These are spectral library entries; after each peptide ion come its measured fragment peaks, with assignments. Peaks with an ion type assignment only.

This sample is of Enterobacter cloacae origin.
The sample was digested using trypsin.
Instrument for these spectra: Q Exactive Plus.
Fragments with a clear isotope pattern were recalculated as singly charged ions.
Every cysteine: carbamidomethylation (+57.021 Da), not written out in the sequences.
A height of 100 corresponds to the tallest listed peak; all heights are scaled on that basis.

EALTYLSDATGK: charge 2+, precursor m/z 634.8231
1068.564 19 [y10]
955.478 87 [y9]
854.427 100 [y8]
691.365 96 [b6]
578.280 77 [b5]
560.272 11 [b5-H2O]
491.247 13 [y5]
397.208 32 [b4-H2O]
305.183 26 [y3]
296.162 11 [b3-H2O]
204.135 19 [y2]
201.088 69 [b2]
183.077 21 [b2-H2O]
173.093 34 [a2]
147.113 15 [y1]
136.076 34 [immonium Y]
129.103 25 [y1-H2O]
102.056 17 [a1]
Probability correct: 99%

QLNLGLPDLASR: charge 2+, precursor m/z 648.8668
1055.587 64 [y10]
941.547 23 [y9]
828.460 100 [y8]
771.440 18 [y7]
658.354 100 [y6]
509.275 14 [b5-NH3]
452.251 14 [b4-NH3]
446.273 34 [y4]
356.194 22 [b3]
339.167 35 [b3-NH3]
338.181 12 [b3-H2O]
300.156 39 [int. DLA]
242.150 32 [b2]
214.155 32 [a2]
175.119 44 [y1]
101.072 18 [a1]
Probability correct: 99%